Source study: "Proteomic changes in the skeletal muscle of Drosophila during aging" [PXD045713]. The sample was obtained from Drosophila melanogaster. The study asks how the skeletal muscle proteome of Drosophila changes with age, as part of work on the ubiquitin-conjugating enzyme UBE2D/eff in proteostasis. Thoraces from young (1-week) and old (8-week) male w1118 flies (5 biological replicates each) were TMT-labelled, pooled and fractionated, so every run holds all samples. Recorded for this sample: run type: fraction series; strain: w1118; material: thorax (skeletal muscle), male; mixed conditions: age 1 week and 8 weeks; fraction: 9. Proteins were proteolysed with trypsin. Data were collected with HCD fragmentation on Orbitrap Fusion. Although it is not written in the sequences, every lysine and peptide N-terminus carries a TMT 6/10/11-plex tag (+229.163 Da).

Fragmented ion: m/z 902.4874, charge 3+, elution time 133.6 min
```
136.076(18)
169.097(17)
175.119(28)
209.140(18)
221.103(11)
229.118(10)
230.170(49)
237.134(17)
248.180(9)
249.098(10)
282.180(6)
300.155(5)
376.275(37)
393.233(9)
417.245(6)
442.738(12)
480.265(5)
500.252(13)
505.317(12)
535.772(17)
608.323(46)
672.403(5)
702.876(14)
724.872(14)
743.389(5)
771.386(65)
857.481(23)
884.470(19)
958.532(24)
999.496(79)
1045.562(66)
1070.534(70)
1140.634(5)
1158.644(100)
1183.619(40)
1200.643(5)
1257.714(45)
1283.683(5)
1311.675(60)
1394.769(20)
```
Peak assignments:
mz,ion
175.119,y1 +R
417.245,y3 +LE
672.403,y6 +GVV
857.481,y8 +GQ
958.532,y9 +T
1045.562,y10 +S
1158.644,y11 +L
1257.714,y12 +V
1394.769,y13 +H
393.233,b1 +Y
480.265,b2 +S
608.323,b3 +Q
771.386,b4 +Y
884.470,b5 +I
999.496,b6 +D
1070.534,b7 +A
1183.619,b8 +L
1311.675,b9 +Q
724.872,b10^2+ +H
1140.634,y11-H2O
743.389,a4
1283.683,a9
209.140,internal-HV-CO
229.118,internal-ID
237.134,internal-HV
300.155,internal-IDA
136.076,Y immonium
230.170,tag ion
Top hit: YSQYIDALQHVLSTGQGVVLER - confident, 99%
Modified residues: only the fixed ones
Mass error: +0.6 ppm
Matched intensity: 84%
Protein match: NADH dehydrogenase [ubiquinone] 1 alpha subcomplex subunit 10, mitochondrial (ND-42, P91929)
Position in protein: 168-189
Species: Drosophila melanogaster
Precursor neutral mass: 2704.440 Da
Order not fixed by the main ion series: G15-Q16, G17-V19, L20-E21